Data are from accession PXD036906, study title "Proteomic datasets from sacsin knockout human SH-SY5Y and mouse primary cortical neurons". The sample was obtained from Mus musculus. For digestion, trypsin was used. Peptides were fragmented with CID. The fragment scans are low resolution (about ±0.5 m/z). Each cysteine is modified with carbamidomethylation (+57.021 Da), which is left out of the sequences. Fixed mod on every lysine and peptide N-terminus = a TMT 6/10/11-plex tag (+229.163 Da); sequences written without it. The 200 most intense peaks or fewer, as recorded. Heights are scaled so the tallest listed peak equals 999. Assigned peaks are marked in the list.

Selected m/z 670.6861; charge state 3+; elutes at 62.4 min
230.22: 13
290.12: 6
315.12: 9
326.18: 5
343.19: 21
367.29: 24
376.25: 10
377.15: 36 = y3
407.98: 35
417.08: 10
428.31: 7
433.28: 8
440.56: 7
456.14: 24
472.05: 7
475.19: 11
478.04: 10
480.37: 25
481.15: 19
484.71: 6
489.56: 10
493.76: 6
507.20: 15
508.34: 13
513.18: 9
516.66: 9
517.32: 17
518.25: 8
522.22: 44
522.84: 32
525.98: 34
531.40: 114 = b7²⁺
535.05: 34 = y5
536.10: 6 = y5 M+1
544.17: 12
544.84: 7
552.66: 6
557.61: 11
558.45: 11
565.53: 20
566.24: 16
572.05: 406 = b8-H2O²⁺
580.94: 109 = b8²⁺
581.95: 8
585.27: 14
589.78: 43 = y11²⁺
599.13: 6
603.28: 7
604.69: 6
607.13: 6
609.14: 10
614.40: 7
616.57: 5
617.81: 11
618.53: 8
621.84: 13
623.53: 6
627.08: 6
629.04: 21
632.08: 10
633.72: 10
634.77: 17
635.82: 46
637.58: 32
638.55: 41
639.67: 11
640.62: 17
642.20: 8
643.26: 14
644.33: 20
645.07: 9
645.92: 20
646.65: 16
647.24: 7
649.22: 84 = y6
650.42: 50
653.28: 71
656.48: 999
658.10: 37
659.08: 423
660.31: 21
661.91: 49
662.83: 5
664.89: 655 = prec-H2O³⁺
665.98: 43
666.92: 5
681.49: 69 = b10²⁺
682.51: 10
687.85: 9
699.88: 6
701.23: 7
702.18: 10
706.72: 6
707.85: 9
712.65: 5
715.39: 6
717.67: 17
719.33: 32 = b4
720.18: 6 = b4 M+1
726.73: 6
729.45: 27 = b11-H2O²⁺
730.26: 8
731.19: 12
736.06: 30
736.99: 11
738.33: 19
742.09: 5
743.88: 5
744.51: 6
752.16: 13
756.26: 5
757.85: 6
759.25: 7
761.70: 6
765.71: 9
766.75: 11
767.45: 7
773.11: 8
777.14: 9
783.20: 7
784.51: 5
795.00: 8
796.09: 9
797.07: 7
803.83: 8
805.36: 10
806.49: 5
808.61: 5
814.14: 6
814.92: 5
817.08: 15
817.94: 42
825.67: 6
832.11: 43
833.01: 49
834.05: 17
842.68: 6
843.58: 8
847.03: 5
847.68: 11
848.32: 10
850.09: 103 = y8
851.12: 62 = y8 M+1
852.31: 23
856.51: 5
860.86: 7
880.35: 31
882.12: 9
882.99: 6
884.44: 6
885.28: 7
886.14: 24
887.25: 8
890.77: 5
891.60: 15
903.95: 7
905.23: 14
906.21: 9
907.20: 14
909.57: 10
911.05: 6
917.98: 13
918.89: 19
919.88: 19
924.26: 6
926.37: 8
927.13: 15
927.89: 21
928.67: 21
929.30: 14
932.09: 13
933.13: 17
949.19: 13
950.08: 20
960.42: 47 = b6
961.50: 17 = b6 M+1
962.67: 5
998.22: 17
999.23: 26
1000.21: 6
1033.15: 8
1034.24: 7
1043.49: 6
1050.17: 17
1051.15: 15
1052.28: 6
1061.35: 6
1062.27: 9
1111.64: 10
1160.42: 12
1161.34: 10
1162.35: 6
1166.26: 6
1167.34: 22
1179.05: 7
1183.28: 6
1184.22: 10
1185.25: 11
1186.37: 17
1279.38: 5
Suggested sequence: QLFTLQTVNSNGTSDR 99%
Modifications: only the fixed ones | Calculated mass: 2009.0381 Da | Share of listed intensity explained: 32% | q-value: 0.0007 | Source protein: Ubiquitin carboxyl-terminal hydrolase 11 (Usp11, Q99K46) | Position in protein: 674-689 | Species: Mus musculus | Neutral mass: 2009.036 Da | Residues the ladder does not order: Q1-T4, N9-S10, G12-T13, S14-R16